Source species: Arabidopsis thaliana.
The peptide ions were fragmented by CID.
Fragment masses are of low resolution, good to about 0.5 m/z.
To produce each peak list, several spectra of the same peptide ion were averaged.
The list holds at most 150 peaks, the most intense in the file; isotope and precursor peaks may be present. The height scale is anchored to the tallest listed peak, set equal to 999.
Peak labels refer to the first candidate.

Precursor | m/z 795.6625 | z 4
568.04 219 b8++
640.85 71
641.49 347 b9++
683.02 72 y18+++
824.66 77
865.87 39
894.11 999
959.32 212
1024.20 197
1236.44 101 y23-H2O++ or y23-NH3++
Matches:
- [iTRAQ8plex]-C[Carbamidomethyl]LIAGTVDFIFGNAAVVLQDC[Carbamidomethyl]DIHAR	0.60
- something unlisted	0.40